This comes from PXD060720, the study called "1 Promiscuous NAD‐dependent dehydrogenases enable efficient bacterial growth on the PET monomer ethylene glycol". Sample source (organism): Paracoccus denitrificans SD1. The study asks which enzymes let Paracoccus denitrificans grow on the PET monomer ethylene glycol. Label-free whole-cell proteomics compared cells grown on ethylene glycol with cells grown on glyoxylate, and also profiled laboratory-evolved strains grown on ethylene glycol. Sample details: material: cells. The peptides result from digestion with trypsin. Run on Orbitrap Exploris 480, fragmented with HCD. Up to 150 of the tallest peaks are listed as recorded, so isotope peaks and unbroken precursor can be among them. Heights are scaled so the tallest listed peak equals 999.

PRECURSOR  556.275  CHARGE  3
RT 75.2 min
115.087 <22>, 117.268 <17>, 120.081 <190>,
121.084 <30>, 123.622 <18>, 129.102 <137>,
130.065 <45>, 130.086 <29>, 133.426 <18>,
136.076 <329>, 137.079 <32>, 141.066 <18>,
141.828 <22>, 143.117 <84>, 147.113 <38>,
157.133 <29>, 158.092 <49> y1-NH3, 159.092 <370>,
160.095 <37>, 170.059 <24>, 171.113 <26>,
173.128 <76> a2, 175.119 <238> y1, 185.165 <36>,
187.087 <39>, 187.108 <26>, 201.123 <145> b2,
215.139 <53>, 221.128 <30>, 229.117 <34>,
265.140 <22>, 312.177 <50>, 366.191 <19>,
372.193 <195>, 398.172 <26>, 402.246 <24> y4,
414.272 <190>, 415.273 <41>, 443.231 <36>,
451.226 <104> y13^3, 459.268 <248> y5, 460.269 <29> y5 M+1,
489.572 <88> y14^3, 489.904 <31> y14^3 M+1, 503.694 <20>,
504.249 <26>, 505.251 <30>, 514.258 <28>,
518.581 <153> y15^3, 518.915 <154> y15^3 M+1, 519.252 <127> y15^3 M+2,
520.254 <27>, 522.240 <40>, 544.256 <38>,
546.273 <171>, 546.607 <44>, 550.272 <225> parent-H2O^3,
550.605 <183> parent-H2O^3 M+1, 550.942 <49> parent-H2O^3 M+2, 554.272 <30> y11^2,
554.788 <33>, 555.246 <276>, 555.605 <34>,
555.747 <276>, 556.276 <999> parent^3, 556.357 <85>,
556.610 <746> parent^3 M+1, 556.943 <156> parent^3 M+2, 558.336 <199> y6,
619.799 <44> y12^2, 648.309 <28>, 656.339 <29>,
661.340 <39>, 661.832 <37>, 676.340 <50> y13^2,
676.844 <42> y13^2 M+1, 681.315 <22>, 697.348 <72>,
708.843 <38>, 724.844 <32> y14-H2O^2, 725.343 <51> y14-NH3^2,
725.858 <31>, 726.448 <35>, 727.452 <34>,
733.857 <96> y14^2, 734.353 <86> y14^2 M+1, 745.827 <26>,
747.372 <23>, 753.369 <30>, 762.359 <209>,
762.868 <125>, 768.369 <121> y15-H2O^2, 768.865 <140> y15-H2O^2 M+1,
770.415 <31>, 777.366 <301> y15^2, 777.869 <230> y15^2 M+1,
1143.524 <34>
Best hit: LSDLMVISPDVGGVAR and a calcium ion in place of two protons (+37.947 Da), position not fixed by the fragments
Conf.: probable
Close rivals: none in contention